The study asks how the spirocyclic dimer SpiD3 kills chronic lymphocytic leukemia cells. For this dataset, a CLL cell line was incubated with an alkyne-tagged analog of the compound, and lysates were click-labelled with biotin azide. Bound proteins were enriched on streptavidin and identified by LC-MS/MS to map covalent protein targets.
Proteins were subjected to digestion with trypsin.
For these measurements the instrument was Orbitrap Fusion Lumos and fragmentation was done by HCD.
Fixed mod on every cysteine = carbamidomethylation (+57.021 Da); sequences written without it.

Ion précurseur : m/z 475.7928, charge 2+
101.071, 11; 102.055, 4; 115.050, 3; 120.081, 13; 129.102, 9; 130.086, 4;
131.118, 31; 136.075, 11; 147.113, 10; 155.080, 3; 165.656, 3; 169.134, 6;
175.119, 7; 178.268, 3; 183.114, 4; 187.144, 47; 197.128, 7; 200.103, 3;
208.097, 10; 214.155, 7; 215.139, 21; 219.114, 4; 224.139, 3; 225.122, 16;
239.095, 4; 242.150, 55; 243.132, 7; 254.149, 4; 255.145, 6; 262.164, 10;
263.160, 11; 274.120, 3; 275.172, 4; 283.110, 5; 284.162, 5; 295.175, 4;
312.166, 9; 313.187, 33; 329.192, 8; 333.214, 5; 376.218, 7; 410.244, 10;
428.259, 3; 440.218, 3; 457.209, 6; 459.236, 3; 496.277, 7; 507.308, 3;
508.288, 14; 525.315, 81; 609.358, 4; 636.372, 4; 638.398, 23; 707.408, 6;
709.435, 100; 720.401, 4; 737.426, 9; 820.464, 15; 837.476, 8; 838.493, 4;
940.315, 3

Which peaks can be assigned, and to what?
y1 +R (175.119); y3 +GP (329.192); y4 +V (428.259); y5 +P (525.315); y5²⁺ (263.160); y6 +L (638.398); y7 +A (709.435); b2 +LQ (242.150); b3 +A (313.187); y2-NH3 (255.145); y3-NH3 (312.166); y5-NH3 (508.288); y8-NH3 (820.464); b2-H2O (224.139); b2-NH3 (225.122); b3-H2O (295.175); a2 (214.155); int GP (155.080); int PV-CO (169.134); int PV (197.128); int QA (200.103); int PVG (254.149); immonium Q (101.071)

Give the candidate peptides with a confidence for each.
LQALPVGPR
Confidence: high

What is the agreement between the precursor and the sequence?
That is an error of +0.2 ppm, since the calculated m/z is 475.7927.

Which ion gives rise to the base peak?
Assignment for m/z 709.435: y7, i.e. the last 7 residues (ALPVGPR), charge 1+.

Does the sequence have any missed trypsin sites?
None.